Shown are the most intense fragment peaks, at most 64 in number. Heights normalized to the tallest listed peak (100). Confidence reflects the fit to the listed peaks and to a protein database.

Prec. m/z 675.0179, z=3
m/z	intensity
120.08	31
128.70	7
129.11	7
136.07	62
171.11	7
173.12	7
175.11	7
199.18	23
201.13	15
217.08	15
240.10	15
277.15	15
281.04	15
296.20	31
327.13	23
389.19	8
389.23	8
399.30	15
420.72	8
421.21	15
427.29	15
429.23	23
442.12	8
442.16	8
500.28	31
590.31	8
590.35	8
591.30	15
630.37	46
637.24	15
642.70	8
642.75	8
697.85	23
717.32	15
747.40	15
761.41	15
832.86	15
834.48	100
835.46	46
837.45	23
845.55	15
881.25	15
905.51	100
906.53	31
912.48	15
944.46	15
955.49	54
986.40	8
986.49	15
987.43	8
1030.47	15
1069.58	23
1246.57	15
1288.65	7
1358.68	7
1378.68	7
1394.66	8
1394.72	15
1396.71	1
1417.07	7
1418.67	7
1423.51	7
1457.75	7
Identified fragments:
ion	m/z
y(5)	630.37
y(6)^2 +F	389.23
y(7) +G	834.48
y(8) +A	905.51
y(12)^2	697.85
b(4)	427.29
b(9)	955.49
y(4)-NH3	500.28
b(3)-H2O	296.20
internal DPN	327.13
internal ILSD	429.23
internal DPND	442.16
imm(F)	120.08
imm(Y)	136.07
Assignment: VTILSDPNDYAGFLQELK
Estimated probability: 0.90
Other candidates: none found
Modified residues: none; Formula: C92H143N21O30; Theoretical neutral mass: 2022.0310 Da; Error: +0.4 ppm; Share of listed intensity explained: 47%; Backbone bonds with an ion: 7 of 17; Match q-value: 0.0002; Measured neutral mass: 2022.032 Da

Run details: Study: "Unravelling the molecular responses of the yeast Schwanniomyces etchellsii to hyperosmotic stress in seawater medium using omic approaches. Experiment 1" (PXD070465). Sample details: organism: Schwanniomyces etchellsii; strain: CECT 11406; material: yeast cells. Digested with trypsin. These spectra were measured on TripleTOF 6600+.